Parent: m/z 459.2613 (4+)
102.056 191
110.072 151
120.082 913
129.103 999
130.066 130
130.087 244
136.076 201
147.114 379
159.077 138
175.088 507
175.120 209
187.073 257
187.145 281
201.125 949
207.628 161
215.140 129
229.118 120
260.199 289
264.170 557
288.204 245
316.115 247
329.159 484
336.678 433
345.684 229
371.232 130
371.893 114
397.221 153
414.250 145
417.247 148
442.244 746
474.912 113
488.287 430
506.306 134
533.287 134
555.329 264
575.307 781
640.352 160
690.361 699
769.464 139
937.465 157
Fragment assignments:
129.103,y1-H2O+
120.082,imm(F)
575.307,y5+
442.244,b4+
329.159,b3+
147.114,y1+
260.199,y2+
555.329,b5+
316.115,int GEE
130.087,y1-NH3+
102.056,imm(E)
640.352,y11++
937.465,y8+
414.250,a4+
769.464,b7+
533.287,y9++
506.306,b9++
371.232,y3-H2O+
Assignment: GRDLLTLKNFTGEEIK 99%
Modifications: none; Formula: C81H136N22O26; Error: +9.0 ppm; Matched intensity: 51%; Cleavages seen: 9 of 15; Protein: Ornithine transcarbamylase, mitochondrial (OTC, P00480); Location: 39-54; Observed mass: 1833.016 Da; Residues the ladder does not order: G1-D3, T6-L7, F10-T11, G12-E14

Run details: The origin of the sample is Homo sapiens. Sample conditions: method: Q Exactive, LC-MS/MS. The proteins were cleaved with trypsin. The spectra were recorded with HCD fragmentation.